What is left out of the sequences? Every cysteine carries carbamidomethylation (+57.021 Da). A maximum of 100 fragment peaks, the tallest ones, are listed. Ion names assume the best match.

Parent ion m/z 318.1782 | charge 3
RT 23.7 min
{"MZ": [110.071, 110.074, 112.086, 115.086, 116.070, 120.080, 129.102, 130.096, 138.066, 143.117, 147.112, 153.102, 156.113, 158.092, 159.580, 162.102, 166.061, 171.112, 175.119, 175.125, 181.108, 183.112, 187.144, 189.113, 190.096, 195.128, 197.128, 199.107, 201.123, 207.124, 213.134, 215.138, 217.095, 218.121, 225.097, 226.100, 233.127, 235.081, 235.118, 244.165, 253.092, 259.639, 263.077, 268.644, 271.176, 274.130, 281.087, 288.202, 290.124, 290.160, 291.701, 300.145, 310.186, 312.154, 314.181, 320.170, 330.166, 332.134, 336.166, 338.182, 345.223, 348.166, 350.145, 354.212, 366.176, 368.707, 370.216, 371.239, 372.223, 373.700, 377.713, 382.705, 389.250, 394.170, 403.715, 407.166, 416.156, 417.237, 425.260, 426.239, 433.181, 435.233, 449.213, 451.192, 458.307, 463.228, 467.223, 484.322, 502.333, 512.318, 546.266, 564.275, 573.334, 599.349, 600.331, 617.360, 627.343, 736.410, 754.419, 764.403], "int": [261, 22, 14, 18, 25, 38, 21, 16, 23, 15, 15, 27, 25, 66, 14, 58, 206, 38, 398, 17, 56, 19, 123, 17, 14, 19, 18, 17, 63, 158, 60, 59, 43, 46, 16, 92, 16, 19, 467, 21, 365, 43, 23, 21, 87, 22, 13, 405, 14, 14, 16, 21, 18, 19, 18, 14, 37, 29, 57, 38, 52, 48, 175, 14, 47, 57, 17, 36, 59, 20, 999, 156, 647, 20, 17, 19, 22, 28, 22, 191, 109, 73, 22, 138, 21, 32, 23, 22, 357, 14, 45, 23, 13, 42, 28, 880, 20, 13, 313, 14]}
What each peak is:
y1 +R	175.119
y2 +I	288.202
y3 +T	389.250
y3++	195.128
y4 +I	502.333
y5 +D	617.360
y6 +H	754.419
y6++	377.713
y7++ +P	426.239
b2 +TP	199.107
b3 +H	336.166
b4 +D	451.192
b4++	226.100
b5 +I	564.275
y1-NH3	158.092
y2-NH3	271.176
y3-H2O	371.239
y3-NH3	372.223
y4-H2O	484.322
y5-H2O	599.349
y5-NH3	600.331
y6-H2O	736.410
y6-H2O++	368.707
y7-H2O++	417.237
b3-H2O++	159.580
b4-H2O	433.181
b4-H2O++	217.095
b5-H2O	546.266
a2	171.112
internal IT-CO	187.144
internal IT-H2O	197.128
internal PH-CO	207.124
internal IT	215.138
internal HD-CO	225.097
internal PH	235.118
internal HD	253.092
internal DIT-H2O	312.154
internal DIT	330.166
internal PHD	350.145
internal HDI	366.176
internal PHDI	463.228
internal HDIT	467.223
imm H	110.071
imm R-NH3	112.086
Plausible peptides:
* TPHDITIR - 99%
Mods: none; Calculated monoisotopic mass: 951.5138 Da; Share of listed intensity explained: 80%; Backbone bonds with an ion: 7 of 7

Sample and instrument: Organism: Homo sapiens. Experimental condition: clinical group: histologically normal; time: adult; material: spinal cord; extract: basic reversed-phase peptide fractionation; method: basic reversed-phase fractionation, LTQ Orbitrap Elite; fraction: 22. Enzymatic digestion was performed using trypsin. Peptide fragmentation: HCD.